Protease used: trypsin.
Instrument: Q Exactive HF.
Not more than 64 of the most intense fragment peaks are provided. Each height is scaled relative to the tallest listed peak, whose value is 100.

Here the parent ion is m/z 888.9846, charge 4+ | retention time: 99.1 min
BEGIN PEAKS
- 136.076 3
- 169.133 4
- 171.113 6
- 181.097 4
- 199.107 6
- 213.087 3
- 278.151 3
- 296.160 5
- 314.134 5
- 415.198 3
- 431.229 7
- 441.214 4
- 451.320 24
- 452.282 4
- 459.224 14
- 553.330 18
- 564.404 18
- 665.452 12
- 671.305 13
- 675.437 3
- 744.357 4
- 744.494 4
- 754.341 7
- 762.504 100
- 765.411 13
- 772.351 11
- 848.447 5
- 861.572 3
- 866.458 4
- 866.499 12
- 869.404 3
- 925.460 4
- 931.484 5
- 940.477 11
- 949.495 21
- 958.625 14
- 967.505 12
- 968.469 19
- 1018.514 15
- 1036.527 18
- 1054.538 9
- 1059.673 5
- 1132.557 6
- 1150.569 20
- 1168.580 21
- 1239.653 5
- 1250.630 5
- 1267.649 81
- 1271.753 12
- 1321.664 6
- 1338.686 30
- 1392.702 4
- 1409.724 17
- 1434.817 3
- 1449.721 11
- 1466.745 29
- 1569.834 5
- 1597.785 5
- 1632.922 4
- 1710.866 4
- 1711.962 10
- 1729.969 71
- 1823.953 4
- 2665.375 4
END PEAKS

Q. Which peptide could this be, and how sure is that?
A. [TMTpro]-FTPDTTSNVAAGMLIPPTYPDTPVPTLK[TMTpro] - 99%

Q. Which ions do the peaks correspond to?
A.
136.076  Y immonium
171.113  int VA
181.097  int TP-H2O
199.107  int TP
213.087  int PD
278.151  int PPT-H2O
296.160  int PPT
314.134  int TPD
451.320  y1
452.282  b1
459.224  int PPTY
553.330  b2
564.404  y2
665.452  y3
671.305  int PPTYPD
744.494  y4-H2O
762.504  y4
765.411  b4
848.447  b5-H2O
861.572  y5
866.458  b5
949.495  b6-H2O
958.625  y6
967.505  b6
1036.527  b7-H2O
1054.538  b7
1059.673  y7
1150.569  b8-H2O
1168.580  b8
1239.653  a9
1250.630  b9-NH3
1267.649  b9
1271.753  y9
1321.664  b10-NH3
1338.686  b10
1392.702  b11-NH3
1409.724  b11
1434.817  y10
1449.721  b12-NH3
1466.745  b12
1597.785  b13
1632.922  y12
1710.866  b14
1711.962  y13-H2O
1729.969  y13
1823.953  b15

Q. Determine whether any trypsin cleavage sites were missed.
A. No missed cleavages.

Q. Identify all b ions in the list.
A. b1, b2, b4, b5, b6, b7, b8, b9, b10, b11, b12, b13, b14 and b15.

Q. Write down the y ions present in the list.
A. y1, y2, y3, y4, y5, y6, y7, y9, y10, y12 and y13.